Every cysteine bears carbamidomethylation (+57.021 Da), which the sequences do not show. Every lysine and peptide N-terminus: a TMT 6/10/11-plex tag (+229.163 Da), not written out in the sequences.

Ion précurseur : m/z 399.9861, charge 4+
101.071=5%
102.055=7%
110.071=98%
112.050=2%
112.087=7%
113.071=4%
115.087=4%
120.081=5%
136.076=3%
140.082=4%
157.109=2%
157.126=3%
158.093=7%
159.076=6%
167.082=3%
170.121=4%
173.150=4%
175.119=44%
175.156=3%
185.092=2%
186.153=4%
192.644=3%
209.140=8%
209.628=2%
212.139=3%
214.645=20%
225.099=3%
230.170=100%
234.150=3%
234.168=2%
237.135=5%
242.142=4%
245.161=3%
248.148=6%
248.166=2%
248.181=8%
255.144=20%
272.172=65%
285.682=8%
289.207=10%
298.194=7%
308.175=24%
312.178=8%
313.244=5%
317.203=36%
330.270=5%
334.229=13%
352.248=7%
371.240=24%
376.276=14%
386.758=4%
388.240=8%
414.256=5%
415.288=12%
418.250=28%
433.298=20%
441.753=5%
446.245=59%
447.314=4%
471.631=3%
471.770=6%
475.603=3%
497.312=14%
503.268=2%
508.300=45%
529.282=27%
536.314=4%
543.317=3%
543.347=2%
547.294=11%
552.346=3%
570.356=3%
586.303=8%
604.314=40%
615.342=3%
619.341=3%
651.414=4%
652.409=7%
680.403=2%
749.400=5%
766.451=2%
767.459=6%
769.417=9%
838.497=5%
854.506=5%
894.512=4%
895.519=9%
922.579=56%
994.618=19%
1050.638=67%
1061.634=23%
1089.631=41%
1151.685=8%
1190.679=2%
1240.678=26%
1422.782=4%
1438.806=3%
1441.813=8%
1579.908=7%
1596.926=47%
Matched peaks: 175.119 (y1+); 272.172 (y2+); 371.240 (y3+); 508.300 (y4+); 922.579 (y6+); 497.312 (y7++); 1050.638 (y8+); 1151.685 (y9+); 317.203 (b1+); 446.245 (b2+); 547.294 (b3+); 604.314 (b4+); 1089.631 (b7+); 157.109 (y1-H2O+); 158.093 (y1-NH3+); 255.144 (y2-NH3+); 529.282 (b3-H2O+); 586.303 (b4-H2O+); 536.314 (b7-H2O++); 289.207 (a1+); 418.250 (a2+); 1061.634 (a7+); 1596.926 (parent+); 159.076 (internal TG); 209.140 (internal HV-CO); 237.135 (internal HV); 415.288 (internal GK); 543.347 (internal GAGK); 552.346 (internal GKH); 651.414 (internal GKHV); 102.055 (immonium E); 110.071 (immonium H); 112.087 (immonium R-NH3); 230.170 (whole tag)
Likeliest peptide: SETGAGKHVPR
ID confidence: very high
Mods: only the fixed ones
Calculated monoisotopic mass: 1595.9149 Da
Precursor mass error: +0.2 ppm
Backbone bonds with an ion: 9 of 10
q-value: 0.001
Precursor neutral mass: 1595.915 Da
Cleavage: one end was not made by the enzyme
Order not shown by the fragments: G6-K7

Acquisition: Sample origin: Homo sapiens. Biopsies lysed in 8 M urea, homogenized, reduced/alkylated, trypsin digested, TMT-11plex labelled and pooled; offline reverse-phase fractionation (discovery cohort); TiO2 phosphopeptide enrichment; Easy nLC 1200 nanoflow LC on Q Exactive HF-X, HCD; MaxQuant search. The digesting enzyme was trypsin. Mass spectrometer used: Q Exactive HF-X. Peaks come from MaxQuant's processed lists, in which most multiply charged fragments are given as 1+.